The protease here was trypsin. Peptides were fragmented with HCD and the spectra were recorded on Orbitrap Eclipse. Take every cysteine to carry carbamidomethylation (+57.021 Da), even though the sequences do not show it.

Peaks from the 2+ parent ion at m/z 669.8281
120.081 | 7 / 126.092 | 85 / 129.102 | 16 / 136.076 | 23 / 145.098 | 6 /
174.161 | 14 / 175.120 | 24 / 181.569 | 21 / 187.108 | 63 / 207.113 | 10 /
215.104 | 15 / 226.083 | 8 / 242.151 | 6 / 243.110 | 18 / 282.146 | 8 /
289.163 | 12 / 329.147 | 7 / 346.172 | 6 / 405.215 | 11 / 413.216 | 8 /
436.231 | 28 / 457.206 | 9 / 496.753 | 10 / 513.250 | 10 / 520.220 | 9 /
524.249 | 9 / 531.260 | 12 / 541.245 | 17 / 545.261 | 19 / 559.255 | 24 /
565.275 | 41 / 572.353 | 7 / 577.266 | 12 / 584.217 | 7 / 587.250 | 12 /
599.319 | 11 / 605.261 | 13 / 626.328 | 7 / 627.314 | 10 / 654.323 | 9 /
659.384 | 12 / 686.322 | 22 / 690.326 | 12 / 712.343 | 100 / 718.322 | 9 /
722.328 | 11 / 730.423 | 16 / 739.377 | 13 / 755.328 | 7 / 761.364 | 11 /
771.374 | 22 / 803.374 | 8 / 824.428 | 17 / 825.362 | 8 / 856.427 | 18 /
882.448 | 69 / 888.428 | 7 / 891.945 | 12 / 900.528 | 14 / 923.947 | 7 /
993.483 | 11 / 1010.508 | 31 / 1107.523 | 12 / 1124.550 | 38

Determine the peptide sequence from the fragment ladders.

Taking the precursor at m/z 669.8281 with its charge of 2+, we get a neutral mass of 1337.642 Da.

y-ion ladder, read starting at the C-terminus, from H2O plus a proton (19.018):
y1 175.120: +156.102 = R
y2 289.163: +114.043 = N
y3 436.231: +147.068 = F
y4 565.275: +129.044 = E
y5 712.343: +147.068 = F
y? 882.448: +170.105 = a gap consistent with A + V, or G + L/I
y? 1010.508: +128.060 = Q
y? 1124.550: +114.042 = N
Delta mass, final y ion to intact peptide (MH+): 214.10 = a gap consistent with D + V

b-ion ladder, read starting at the N-terminus, from a single proton (1.007):
b2 215.104: +214.097 = a gap consistent with D + V
b3 329.147: +114.043 = N
b4 457.206: +128.059 = Q
b? 627.314: +170.108 = a gap consistent with A + V, or G + L/I

From these steps alone: (214.097 Da)NQ(170.108 Da)FEFNR.

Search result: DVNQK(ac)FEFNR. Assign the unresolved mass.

214.097 Da is DV, whose residues add up to 214.095.
170.108 Da is K(ac), whose residues add up to 170.106.
Whole peptide: calculated 1337.636 Da, measured 1337.642.

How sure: near certain, 99%
Peak identities: 712.343 y5 | 126.092 K(ac)-NH3 immonium | 882.448 y6 | 187.108 a2 | 565.275 y4 | 1124.550 y8 | 1010.508 y7 | 436.231 y3 | 175.120 y1 | 243.110 int(NQ) | 215.104 b2 | 1107.523 y8-NH3 | 289.163 y2 | 599.319 a5 | 993.483 y7-NH3 | 627.314 b5 | 496.753 y7-H2O++ | 457.206 b4 | 413.216 int(NQK(ac)) | 329.147 b3 | 120.081 F immonium